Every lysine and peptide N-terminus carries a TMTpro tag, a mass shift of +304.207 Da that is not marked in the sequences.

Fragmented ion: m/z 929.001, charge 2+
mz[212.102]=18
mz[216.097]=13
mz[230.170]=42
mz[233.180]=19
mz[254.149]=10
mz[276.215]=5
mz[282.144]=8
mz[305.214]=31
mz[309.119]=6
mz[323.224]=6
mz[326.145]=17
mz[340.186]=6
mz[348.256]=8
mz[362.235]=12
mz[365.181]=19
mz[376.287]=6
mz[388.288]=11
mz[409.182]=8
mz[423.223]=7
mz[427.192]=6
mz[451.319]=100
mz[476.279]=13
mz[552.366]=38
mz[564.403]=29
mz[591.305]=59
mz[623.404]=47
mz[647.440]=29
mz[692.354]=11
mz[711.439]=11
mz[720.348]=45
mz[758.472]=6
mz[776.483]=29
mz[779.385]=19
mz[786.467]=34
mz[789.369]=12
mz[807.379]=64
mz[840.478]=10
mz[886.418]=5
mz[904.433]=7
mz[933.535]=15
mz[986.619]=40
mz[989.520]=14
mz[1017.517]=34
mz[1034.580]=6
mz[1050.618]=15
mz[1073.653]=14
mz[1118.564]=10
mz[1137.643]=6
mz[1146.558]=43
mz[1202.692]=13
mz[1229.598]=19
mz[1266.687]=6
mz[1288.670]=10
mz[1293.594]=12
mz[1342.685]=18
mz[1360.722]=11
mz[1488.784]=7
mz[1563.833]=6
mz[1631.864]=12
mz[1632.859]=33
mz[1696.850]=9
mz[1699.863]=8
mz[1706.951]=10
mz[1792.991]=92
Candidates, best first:
  GNDESPIEM[Oxidation]IK, confident, 99%
PTMs: oxidation on M9
Monoisotopic mass: 1855.9847 Da
Matched intensity: 57%
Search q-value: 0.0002
Peak labels:
mz[212.102]=18 <?>
mz[216.097]=13 <?>
mz[230.170]=42 <?>
mz[233.180]=19 <?>
mz[254.149]=10 <?>
mz[276.215]=5 <?>
mz[282.144]=8 <?>
mz[305.214]=31 <intact tag>
mz[309.119]=6 <?>
mz[323.224]=6 <?>
mz[326.145]=17 <?>
mz[340.186]=6 <internal PIE>
mz[348.256]=8 <?>
mz[362.235]=12 <b1+>
mz[365.181]=19 <?>
mz[376.287]=6 <?>
mz[388.288]=11 <?>
mz[409.182]=8 <?>
mz[423.223]=7 <?>
mz[427.192]=6 <?>
mz[451.319]=100 <y1+>
mz[476.279]=13 <b2+>
mz[552.366]=38 <?>
mz[564.403]=29 <y2+>
mz[591.305]=59 <b3+>
mz[623.404]=47 <?>
mz[647.440]=29 <y3-CH4SO+>
mz[692.354]=11 <a4+>
mz[711.439]=11 <y3+>
mz[720.348]=45 <b4+>
mz[758.472]=6 <?>
mz[776.483]=29 <y4-CH4SO+>
mz[779.385]=19 <a5+>
mz[786.467]=34 <?>
mz[789.369]=12 <b5-H2O+>
mz[807.379]=64 <b5+>
mz[840.478]=10 <y4+>
mz[886.418]=5 <b6-H2O+>
mz[904.433]=7 <b6+>
mz[933.535]=15 <?>
mz[986.619]=40 <y6-CH4SO+>
mz[989.520]=14 <a7+>
mz[1017.517]=34 <b7+>
mz[1034.580]=6 <?>
mz[1050.618]=15 <y6+>
mz[1073.653]=14 <y7-CH4SO+>
mz[1118.564]=10 <a8+>
mz[1137.643]=6 <y7+>
mz[1146.558]=43 <b8+>
mz[1202.692]=13 <y8-CH4SO+>
mz[1229.598]=19 <b9-CH4SO+>
mz[1266.687]=6 <y8+>
mz[1288.670]=10 <?>
mz[1293.594]=12 <b9+>
mz[1342.685]=18 <b10-CH4SO+>
mz[1360.722]=11 <?>
mz[1488.784]=7 <?>
mz[1563.833]=6 <?>
mz[1631.864]=12 <?>
mz[1632.859]=33 <?>
mz[1696.850]=9 <?>
mz[1699.863]=8 <?>
mz[1706.951]=10 <?>
mz[1792.991]=92 <?>

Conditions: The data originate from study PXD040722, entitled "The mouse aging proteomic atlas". Sample organism: Mus musculus. Sample details: strain: C57BL/6J; genotype: wild type; mixed in run: ages 6, 15, 24 and 30 months. Protease used: trypsin. These spectra were measured on Orbitrap Fusion Lumos.